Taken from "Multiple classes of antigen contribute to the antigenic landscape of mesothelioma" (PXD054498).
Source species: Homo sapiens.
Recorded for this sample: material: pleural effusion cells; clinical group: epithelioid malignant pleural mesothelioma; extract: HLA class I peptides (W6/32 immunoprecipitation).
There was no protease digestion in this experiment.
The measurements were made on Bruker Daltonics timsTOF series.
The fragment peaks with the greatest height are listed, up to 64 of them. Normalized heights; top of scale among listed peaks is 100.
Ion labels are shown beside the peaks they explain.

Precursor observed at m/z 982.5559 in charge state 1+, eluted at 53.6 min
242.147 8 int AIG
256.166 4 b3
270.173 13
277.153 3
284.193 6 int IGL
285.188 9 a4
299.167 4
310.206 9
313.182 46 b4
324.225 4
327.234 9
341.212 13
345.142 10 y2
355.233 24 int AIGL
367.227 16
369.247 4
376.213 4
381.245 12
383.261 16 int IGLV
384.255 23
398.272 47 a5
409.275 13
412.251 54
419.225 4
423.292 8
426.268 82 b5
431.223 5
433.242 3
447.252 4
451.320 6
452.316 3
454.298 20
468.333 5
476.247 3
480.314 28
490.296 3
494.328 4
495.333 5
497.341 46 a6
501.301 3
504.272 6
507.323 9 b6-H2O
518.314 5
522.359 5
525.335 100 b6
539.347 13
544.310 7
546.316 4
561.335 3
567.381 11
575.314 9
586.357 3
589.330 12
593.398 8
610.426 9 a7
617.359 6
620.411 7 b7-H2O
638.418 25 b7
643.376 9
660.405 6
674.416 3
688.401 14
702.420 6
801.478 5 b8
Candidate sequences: {"AAIGLVIYY": "about even", "AQLLVLYY": "about even"}
Neutral mass: 981.549 Da